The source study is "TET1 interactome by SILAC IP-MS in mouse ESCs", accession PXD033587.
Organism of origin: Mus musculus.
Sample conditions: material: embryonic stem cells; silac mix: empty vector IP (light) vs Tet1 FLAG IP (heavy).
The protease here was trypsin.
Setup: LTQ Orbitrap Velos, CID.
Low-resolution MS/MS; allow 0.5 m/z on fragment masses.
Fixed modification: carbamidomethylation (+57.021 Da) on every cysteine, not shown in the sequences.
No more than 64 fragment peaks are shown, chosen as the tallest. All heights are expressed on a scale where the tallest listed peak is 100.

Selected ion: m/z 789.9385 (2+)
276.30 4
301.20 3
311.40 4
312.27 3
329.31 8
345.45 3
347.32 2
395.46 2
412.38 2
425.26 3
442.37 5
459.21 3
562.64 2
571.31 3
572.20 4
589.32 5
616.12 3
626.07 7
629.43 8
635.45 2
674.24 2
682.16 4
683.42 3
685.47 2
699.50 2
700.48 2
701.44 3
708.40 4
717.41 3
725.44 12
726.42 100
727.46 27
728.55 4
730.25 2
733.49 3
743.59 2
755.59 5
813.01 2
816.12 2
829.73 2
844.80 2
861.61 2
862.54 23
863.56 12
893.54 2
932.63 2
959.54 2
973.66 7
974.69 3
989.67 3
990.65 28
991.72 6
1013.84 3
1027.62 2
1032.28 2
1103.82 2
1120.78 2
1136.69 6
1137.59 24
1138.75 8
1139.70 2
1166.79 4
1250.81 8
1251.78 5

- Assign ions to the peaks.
  a3 301.20
b3-18 311.40
b3 329.31
b4-17 425.26
b4 442.37
y3 459.21
b5-18 571.31
b5 589.32
y10^2 626.07
y5 629.43
b6-18 699.50
y6-18 708.40
b6 717.41
y6 726.42
y6 iso1 727.46
y7 862.54
y7 iso1 863.56
b8-18 932.63
y8-17 973.66
y8-17 iso1 974.69
b9-18 989.67
y8 990.65
y8 iso1 991.72
b10 1120.78
y9 1137.59
y9 iso1 1138.75
y10 1250.81
y10 iso1 1251.78

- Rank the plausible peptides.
  NTLLFQK(+8)PGLNCR(+10) (confidence 0.99)

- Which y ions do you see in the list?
  y3, y5, y6, y7, y8, y9 and y10.

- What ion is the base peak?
  m/z 726.42 is labelled y6, which refers to the last 6 residues (PGLNCR), charge 1+.